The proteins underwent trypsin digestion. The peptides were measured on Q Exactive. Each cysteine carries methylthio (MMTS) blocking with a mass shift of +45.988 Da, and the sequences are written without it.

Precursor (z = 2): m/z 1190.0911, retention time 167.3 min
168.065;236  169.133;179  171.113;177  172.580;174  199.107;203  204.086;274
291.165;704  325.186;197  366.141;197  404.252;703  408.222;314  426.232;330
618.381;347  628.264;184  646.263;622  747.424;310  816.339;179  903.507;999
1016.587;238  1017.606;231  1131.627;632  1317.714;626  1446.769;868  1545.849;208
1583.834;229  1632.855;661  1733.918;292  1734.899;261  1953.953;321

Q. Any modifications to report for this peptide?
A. No, none.

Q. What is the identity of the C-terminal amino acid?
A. The residue is lysine (K).

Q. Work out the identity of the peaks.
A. a2 = 171.113; b2 = 199.107; y3 = 291.165; PVGA internal = 325.186; y4 = 404.252; b5-H2O = 408.222; b5 = 426.232; y6 = 618.381; b7-H2O = 628.264; b7 = 646.263; y7 = 747.424; b9-H2O = 816.339; y9 = 903.507; y10 = 1016.587; y11 = 1131.627; y13 = 1317.714; y14 = 1446.769; y15 = 1545.849; y16 = 1632.855; y17 = 1733.918; y19 = 1953.953

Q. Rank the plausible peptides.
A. TPVGACATSVESVDIGVETILSGK
Probability: 99%

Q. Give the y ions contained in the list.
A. y3, y4, y6, y7, y9, y10, y11, y13, y14, y15, y16, y17 and y19.

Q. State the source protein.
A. Fatty acid synthase subunit alpha (FAS2, P19097), residues 1300 to 1323.

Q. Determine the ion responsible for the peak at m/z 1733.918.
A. Ion y17 is the peak at m/z 1733.918: the last 17 residues (TSVESVDIGVETILSGK), charge 1+.

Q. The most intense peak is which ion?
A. mz=903.507; ion=y9; description=the last 9 residues (GVETILSGK), charge 1+